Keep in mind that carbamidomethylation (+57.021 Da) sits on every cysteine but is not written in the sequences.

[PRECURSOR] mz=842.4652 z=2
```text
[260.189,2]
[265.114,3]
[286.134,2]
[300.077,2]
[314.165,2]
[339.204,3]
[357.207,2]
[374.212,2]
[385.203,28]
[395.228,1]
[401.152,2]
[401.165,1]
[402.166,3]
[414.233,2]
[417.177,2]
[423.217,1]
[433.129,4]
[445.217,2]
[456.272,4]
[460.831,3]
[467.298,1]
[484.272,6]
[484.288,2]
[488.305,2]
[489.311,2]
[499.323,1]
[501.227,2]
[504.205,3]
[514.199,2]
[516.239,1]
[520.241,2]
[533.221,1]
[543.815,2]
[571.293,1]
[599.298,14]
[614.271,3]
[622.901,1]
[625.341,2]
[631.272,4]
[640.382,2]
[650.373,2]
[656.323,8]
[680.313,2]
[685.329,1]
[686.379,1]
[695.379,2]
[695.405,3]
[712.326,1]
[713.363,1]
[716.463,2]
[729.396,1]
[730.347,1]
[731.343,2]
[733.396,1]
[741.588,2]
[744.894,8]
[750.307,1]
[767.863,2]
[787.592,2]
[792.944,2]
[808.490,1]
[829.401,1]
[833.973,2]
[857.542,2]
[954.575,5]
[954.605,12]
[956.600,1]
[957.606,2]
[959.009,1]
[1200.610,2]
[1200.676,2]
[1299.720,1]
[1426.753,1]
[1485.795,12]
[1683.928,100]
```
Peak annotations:
488.31 → y4
857.54 → y8
954.61 → y9 +P
1200.68 → y11 +DM
1299.72 → y12 +V
650.37 → y12 2+
1485.80 → y14 +DA
792.94 → y15 2+ +V
314.17 → b3 +VVD
385.20 → b4 +A
484.27 → b5 +V
599.30 → b6 +D
730.35 → b7 +M
656.32 → b13 2+
712.33 → b7-H2O
833.97 → precursor-NH3 2+
1683.93 → precursor
339.20 → PAAV internal
401.17 → DAVD internal
414.23 → AVKD internal
417.18 → AVDM internal
467.30 → PAAVK internal
Proposed peptides:
1. VVDAVDMPAAVKDILK 0.99
Formula: C75H130N18O23S
Bonds covered: 10 of 15
Neutral mass: 1682.916 Da

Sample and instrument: For digestion, trypsin was used.